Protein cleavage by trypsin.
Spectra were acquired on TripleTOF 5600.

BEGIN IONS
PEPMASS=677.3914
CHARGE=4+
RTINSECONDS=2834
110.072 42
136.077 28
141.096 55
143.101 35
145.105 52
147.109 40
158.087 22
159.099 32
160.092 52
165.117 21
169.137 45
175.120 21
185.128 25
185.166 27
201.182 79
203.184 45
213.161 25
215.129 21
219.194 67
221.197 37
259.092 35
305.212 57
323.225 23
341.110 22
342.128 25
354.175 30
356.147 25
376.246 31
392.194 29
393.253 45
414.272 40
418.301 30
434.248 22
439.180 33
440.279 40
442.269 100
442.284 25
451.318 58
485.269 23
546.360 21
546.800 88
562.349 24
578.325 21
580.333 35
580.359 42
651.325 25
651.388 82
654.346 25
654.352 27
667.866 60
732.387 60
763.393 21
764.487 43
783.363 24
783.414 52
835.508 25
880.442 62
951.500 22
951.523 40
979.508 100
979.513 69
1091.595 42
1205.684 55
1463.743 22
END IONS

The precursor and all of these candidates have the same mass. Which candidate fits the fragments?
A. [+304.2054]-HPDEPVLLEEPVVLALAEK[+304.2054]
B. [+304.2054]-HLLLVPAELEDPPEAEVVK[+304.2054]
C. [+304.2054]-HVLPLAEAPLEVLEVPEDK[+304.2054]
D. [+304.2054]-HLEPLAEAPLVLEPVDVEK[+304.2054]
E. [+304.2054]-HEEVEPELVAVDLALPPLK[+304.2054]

Best fit: A
Matched ions (b and y): 15 for A, 2 for B, 3 for C, 3 for D and 2 for E.

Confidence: confident
Peak annotations:
110.072  imm H
305.212  cleaved tag
342.128  internal PDE
356.147  internal EEP
392.194  b4++
414.272  a1
439.180  internal PDEP
442.269  b1
451.318  y1
546.800  b7++
562.349  y2-H2O
580.359  y2
651.388  y3
654.352  b3
667.866  b9++
732.387  b10++
764.487  y4
835.508  y5
880.442  b5
951.523  a6
979.513  b6
1205.684  b8
1463.743  b10